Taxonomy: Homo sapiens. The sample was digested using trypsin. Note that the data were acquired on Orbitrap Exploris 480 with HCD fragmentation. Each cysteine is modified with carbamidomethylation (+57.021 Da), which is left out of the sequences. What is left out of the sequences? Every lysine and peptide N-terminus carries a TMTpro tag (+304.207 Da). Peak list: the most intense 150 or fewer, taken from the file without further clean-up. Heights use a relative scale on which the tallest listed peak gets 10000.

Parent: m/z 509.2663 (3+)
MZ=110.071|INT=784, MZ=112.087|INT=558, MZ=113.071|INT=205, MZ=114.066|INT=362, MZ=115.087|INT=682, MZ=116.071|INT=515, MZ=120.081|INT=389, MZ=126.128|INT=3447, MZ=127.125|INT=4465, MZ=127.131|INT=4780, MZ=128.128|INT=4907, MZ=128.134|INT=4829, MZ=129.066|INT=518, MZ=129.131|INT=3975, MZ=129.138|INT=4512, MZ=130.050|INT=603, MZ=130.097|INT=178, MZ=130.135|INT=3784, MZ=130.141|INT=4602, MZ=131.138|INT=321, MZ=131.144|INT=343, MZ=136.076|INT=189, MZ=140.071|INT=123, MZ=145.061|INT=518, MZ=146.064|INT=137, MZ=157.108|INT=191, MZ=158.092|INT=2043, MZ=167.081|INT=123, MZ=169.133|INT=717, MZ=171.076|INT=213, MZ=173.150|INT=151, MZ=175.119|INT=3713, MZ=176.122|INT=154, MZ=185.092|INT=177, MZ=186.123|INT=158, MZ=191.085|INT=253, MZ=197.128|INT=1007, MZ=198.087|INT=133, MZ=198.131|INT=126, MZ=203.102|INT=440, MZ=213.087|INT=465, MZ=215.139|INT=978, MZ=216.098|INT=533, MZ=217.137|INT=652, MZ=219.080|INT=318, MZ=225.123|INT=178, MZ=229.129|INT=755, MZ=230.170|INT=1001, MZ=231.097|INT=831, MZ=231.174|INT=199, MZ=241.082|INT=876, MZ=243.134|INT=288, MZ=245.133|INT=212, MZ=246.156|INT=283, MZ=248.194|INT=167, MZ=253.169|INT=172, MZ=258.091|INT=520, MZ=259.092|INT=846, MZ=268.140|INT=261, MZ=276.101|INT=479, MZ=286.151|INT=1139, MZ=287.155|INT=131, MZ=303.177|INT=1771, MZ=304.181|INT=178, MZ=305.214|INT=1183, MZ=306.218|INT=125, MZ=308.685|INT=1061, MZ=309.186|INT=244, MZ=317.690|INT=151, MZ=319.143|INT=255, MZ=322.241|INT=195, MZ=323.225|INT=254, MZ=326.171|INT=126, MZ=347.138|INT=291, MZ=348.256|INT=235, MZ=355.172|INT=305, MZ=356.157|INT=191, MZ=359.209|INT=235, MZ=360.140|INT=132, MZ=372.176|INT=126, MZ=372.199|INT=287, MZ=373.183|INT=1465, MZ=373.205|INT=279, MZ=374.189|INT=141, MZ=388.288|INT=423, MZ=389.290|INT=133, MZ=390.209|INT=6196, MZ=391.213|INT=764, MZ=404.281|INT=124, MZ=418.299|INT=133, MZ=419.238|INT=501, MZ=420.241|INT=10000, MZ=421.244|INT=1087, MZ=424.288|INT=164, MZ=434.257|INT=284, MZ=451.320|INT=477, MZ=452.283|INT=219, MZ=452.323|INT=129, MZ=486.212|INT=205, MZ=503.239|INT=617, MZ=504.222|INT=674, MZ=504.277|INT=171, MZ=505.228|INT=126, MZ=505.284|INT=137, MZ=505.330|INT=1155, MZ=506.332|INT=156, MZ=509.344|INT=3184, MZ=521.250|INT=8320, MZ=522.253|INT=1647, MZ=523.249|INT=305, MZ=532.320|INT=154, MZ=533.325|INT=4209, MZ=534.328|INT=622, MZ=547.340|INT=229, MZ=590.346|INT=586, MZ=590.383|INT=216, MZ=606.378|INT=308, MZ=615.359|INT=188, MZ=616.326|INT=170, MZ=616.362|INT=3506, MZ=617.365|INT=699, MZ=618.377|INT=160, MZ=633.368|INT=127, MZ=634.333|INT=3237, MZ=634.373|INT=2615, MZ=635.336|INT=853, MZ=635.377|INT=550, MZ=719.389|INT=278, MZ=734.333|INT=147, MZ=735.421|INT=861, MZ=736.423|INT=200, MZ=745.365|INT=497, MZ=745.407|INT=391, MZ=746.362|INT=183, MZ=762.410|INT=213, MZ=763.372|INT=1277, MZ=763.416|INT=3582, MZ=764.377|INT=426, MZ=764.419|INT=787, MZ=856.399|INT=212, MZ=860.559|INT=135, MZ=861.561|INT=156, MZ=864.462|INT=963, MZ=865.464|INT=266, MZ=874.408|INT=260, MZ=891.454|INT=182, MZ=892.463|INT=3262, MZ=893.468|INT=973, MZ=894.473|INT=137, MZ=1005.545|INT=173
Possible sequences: {"DITEEIMSGAR": "high"}
PTMs: only the fixed ones
Monoisotopic mass: 1524.7778 Da
Error: -0.5 ppm
Bond coverage: 10 of 10
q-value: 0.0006
Source protein: Eukaryotic translation initiation factor 4 gamma 1 (EIF4G1, Q04637)
Measured neutral mass: 1524.777 Da
Identified fragments:
112.087  imm. R-NH3
126.128  reporter
127.125  reporter
127.131  reporter
128.128  reporter
128.134  reporter
129.066  int(GA)
129.131  reporter
129.138  reporter
130.135  reporter
130.141  reporter
131.138  reporter
131.144  reporter
145.061  int(SG)
146.064  int(SG) 13C
157.108  y1-H2O
158.092  y1-NH3
175.119  y1
176.122  y1 13C
191.085  int(MS-CO)
197.128  int(IT-H2O)
198.087  int(SGA-H2O)
198.131  int(IT-H2O) 13C
203.102  int(TE-CO)
213.087  int(TE-H2O)
215.139  int(IT)
216.098  int(SGA)
217.137  int(IM-CO)
219.080  int(MS)
225.123  int(EI-H2O)
229.129  y2-NH3
231.097  int(TE)
241.082  int(EE-H2O)
243.134  int(EI)
245.133  int(IM)
246.156  y2
258.091  int(MSG-H2O)
259.092  int(EE)
276.101  int(MSG)
286.151  y3-NH3
287.155  y3-NH3 13C
303.177  y3
304.181  y3 13C
305.214  whole tag
306.218  whole tag 13C
347.138  int(MSGA)
360.140  int(TEE)
372.176  int(EEI)
372.199  y4-H2O
373.183  y4-NH3
374.189  y4-NH3 13C
390.209  y4
391.213  y4 13C
420.241  b1
421.244  b1 13C
503.239  y5-H2O
504.222  y5-NH3
505.228  y5-NH3 13C
505.330  a2
506.332  a2 13C
521.250  y5
522.253  y5 13C
533.325  b2
534.328  b2 13C
606.378  a3
616.326  y6-H2O
616.362  b3-H2O
617.365  b3-H2O 13C
634.333  y6
634.373  b3
635.336  y6 13C
635.377  b3 13C
735.421  a4
736.423  a4 13C
745.365  y7-H2O
745.407  b4-H2O
746.362  y7-H2O 13C
763.372  y7
763.416  b4
764.377  y7 13C
764.419  b4 13C
864.462  a5
865.464  a5 13C
874.408  y8-H2O
892.463  b5
893.468  b5 13C
894.473  b5 13C2
1005.545  b6